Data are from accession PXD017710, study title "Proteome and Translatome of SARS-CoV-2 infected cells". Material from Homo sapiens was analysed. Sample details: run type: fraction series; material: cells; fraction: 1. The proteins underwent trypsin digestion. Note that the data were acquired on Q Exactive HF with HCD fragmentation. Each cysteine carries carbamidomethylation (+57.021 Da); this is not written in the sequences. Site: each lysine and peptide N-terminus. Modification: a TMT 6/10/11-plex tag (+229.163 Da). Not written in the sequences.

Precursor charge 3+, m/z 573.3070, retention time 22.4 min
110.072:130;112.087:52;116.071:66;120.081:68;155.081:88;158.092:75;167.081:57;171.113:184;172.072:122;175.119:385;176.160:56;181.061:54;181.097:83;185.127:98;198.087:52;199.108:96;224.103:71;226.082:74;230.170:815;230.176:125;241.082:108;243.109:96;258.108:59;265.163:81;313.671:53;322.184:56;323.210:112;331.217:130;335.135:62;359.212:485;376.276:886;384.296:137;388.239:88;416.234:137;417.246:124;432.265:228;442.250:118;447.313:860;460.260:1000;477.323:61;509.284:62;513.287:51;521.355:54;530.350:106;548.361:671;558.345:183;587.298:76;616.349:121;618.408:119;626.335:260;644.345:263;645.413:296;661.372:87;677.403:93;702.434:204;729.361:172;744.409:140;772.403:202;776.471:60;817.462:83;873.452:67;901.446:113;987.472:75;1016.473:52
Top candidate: ETPSQEN[+0.9840]GPTAK (0.99)
Chemical formula: C67[13C]8H122N16[15N]2O27; Calculated mass: 1716.8936 Da; Error: +3.2 ppm; Cleavages seen: 10 of 11; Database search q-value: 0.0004; Protein match: Protein phosphatase 1G (PPM1G, O15355); Neutral mass: 1716.899 Da; Residues whose order the peaks leave open: P3-S4
Marked peaks: GP internal = 155.081 | TP-28 internal = 171.113 | TP-18 internal = 181.097 | TP internal = 199.108 | tag ion = 230.170 | QE internal = 258.108 | y4^2 = 323.210 | a1 = 331.217 | b1 = 359.212 | y1 = 376.276 | a2 = 432.265 | b2-18 = 442.250 | y2 = 447.313 | b2 = 460.260 | y3-18 = 530.350 | y3 = 548.361 | a4 = 616.349 | b4-18 = 626.335 | b4 = 644.345 | y4 = 645.413 | y5 = 702.434 | a5 = 744.409 | b5 = 772.403 | y6 = 817.462 | a6 = 873.452 | b6 = 901.446 | b7 = 1016.473